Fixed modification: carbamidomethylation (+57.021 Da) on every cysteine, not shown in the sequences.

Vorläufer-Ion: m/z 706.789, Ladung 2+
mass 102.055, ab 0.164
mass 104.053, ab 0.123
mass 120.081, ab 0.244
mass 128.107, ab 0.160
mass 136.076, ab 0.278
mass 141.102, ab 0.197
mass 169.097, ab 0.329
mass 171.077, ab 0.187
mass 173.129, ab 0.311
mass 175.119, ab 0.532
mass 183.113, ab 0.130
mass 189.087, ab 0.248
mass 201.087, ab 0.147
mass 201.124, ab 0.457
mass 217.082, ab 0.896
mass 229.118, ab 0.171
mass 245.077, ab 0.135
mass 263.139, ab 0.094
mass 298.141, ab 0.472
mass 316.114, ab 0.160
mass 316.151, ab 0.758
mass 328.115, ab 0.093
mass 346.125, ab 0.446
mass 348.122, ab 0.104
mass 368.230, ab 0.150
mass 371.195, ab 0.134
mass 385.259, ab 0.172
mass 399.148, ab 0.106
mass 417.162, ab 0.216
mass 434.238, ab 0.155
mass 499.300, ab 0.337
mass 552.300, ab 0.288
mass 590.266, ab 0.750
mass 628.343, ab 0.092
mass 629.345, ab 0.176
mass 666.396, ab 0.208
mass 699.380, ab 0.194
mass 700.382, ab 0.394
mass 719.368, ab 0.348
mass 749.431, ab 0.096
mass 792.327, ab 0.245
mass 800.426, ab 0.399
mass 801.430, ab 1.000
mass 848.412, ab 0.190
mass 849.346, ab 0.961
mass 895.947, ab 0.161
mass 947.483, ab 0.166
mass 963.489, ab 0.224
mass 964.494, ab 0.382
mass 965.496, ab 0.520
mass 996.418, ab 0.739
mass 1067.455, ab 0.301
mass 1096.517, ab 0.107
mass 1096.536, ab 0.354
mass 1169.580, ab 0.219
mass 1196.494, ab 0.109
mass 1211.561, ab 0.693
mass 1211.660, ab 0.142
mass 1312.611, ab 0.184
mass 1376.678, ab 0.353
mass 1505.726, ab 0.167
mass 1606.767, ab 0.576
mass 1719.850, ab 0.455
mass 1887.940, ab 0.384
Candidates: {"TDEAFGSN(deam)GWGDR": "98%"}
PTMs: deamidation on N8
Elemental formula: C59H81N17O24
Monoisotopic mass: 1411.5640 Da
Intensity explained: 32%
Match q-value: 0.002
Protein match: Aquaporin Z 2 (aqpZ2, A0ABY3Z9U5)
Position in protein: 112-124
Taxon: Streptomyces rimosus
Peak assignments: immonium E 102.055, immonium F 120.081, y1 175.119, a2 189.087, b2 217.082, DEA internal 316.114, b3-H2O 328.115, b3 346.125, b4-H2O 399.148, b4 417.162, y5 590.266, y7 792.327, y8 849.346, y9 996.418, y10 1067.455, y11 1196.494

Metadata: Organism of origin: Streptomyces rimosus subsp. rimosus. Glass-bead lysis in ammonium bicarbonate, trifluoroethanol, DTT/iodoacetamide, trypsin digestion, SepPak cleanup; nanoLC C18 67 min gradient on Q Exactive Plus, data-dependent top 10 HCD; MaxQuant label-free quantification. Conditions of this sample: material: cells. Enzyme: trypsin. Fragments with a clear isotope pattern were recalculated as singly charged ions.